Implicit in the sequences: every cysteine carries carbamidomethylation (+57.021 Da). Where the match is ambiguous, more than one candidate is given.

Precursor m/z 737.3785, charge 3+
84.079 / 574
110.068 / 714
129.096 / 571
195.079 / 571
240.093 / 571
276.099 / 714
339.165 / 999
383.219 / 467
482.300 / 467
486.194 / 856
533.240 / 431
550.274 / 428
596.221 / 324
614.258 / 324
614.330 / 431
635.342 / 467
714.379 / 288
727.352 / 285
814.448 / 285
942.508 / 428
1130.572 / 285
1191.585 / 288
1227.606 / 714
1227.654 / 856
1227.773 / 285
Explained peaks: y3 at 383.219, y6 at 714.379, y10 at 1130.572, y11 at 1227.606, b2 at 240.093, b3 at 339.165, b4 at 486.194, b5 at 614.258, b6 at 727.352, K-17 immonium at 84.079
Likeliest peptide: (-17.03)-QQVM(+15.99)QIAGKPSTEVTMVHAR [0.90]
Chemical formula: C93H156N28O30S2 | Precursor error: +6.9 ppm | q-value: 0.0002 | Precursor neutral mass: 2209.114 Da | Residues the ladder does not order: Q1-Q2, A7-K9, S11-V14, T15-V17, H18-R20

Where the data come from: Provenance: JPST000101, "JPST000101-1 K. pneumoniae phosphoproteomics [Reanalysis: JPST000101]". In terms of species, the sample is from Klebsiella pneumoniae. The sample: extract: phosphopeptide enrichment. The sample was digested using trypsin. These spectra were measured on TripleTOF 5600.